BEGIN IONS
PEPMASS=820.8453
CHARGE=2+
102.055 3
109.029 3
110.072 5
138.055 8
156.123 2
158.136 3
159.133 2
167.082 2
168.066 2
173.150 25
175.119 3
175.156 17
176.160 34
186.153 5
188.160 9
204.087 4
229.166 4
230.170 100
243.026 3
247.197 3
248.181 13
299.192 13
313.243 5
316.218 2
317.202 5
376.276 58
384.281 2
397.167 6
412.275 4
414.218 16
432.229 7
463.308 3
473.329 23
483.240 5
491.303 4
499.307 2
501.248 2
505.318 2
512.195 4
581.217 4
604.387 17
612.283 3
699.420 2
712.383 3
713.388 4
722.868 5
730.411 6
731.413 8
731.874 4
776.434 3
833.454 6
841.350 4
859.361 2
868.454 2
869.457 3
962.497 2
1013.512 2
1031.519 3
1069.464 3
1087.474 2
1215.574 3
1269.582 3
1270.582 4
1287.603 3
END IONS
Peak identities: 102.055 immonium E, 230.170 intact tag, 376.276 y1, 397.167 b1, 414.218 b2-H3PO4, 491.303 y2, 512.195 b2, 581.217 b3-H3PO4, 604.387 y3, 776.434 y5, 833.454 y6, 962.497 y7, 1031.519 y8-H3PO4
Top hit: [TMT6plex]-S[Phospho]DS[Phospho]EGGDLDK[TMT6plex]
ID confidence: 99%
Alternatives: none found
PTMs: a TMT 6/10/11-plex tag on the N-terminus, phosphorylation on S1, phosphorylation on S3 and a TMT 6/10/11-plex tag on K10; Formula: C55[13C]8H105N13[15N]2O31P2; Precursor mass error: -1.5 ppm; Intensity explained: 44%; Bonds covered: 8 of 9; Protein: Midasin (MDN1, Q9NU22); Residues: 4752-4761; Measured neutral mass: 1639.676 Da; Residues whose order the peaks leave open: G6-D7

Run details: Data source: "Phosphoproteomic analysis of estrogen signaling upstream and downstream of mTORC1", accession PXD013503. The sample is from Homo sapiens. The sample: strain: MCF-7; material: cells; mixed conditions: estrogen; estrogen plus rapamycin. Note that the instrument was Q Exactive.